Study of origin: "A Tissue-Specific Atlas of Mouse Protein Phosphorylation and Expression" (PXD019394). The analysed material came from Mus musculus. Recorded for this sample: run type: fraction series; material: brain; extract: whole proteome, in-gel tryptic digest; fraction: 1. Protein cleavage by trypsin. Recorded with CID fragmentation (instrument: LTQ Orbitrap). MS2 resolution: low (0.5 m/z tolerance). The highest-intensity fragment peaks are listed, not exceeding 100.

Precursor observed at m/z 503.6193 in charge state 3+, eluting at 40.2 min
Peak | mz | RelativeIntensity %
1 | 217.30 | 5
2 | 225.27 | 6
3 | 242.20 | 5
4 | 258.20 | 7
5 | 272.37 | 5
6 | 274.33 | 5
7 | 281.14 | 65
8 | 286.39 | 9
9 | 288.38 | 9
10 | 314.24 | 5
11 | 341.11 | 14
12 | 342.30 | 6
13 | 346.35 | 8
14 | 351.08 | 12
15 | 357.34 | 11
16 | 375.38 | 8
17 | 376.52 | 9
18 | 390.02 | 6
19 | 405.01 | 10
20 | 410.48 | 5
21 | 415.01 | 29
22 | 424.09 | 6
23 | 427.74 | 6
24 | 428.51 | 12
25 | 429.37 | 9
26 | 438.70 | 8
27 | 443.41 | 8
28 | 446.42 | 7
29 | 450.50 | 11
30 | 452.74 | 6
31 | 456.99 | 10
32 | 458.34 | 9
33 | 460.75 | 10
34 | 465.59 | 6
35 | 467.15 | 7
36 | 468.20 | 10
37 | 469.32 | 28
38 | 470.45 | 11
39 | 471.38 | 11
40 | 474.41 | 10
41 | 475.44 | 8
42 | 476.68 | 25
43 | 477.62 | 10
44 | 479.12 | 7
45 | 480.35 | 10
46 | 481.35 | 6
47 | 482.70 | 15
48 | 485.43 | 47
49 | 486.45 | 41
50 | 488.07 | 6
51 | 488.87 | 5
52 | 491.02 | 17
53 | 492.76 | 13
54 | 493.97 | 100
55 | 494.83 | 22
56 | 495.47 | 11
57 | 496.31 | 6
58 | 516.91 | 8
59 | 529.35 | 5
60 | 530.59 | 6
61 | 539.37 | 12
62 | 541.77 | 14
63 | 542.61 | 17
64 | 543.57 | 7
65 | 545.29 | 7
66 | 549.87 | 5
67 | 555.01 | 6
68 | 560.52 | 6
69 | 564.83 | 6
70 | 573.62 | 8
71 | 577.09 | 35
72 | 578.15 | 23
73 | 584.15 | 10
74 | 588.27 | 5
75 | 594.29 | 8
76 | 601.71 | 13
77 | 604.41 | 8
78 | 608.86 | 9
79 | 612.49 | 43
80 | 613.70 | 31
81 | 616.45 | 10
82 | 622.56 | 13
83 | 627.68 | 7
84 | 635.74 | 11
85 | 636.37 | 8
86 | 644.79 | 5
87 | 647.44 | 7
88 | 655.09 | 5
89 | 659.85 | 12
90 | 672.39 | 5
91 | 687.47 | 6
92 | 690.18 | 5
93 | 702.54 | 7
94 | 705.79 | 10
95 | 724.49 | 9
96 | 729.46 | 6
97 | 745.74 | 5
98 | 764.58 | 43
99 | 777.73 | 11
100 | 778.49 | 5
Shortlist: not identified
Neutral mass: 1507.836 Da